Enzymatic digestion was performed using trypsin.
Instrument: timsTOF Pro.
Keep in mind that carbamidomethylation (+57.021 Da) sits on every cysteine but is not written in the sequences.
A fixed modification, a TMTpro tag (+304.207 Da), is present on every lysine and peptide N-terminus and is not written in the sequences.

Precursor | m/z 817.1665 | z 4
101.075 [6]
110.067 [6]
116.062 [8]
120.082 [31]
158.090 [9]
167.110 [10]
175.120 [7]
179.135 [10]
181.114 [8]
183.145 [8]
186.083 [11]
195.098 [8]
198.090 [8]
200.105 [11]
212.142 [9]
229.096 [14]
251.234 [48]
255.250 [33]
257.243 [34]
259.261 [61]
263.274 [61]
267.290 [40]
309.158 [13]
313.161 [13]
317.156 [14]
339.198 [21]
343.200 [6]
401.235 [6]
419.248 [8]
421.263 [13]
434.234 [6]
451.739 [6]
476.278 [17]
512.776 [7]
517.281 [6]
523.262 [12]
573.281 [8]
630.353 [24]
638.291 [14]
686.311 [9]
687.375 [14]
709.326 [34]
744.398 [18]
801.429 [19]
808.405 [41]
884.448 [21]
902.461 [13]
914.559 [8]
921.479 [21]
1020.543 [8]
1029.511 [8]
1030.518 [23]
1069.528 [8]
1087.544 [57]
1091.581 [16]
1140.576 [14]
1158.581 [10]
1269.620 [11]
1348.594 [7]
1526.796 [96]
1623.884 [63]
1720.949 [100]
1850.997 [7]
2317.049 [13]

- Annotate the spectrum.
  y1+ = 175.120, y4+ = 523.262, y5+ = 638.291, y6+ = 709.326, y7+ = 808.405, y8+ = 921.479, y9+ = 1020.543, y10+ = 1091.581, y15+ = 1623.884, y16+ = 1720.949, b3+ = 476.278, b5+ = 630.353, b6+ = 687.375, b7+ = 744.398, b8+ = 801.429, b9+ = 902.461, b10+ = 1030.518, b11+ = 1087.544, b12+ = 1158.581, y1-NH3+ = 158.090, b9-H2O+ = 884.448, b11-H2O+ = 1069.528, b12-H2O+ = 1140.576, b13-H2O+ = 1269.620, int. QA = 200.105, Imm-F = 120.082

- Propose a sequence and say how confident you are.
  GGGPGGGGTQGAEEEPPPPLQAVLVADSFNR
Confidence in the match: 99%

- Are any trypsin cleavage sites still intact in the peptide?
  No missed sites.

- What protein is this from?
  Translation initiation factor eIF2B subunit epsilon (A0A8C2LPW1), residues 20 to 50; it is shared, with other genes numbering 3.

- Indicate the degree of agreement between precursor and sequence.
  By calculation the m/z is 817.1657, which means an error of +1.0 ppm.

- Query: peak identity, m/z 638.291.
  The peak at m/z 638.291 is y5+: the last 5 residues (DSFNR), charge 1+.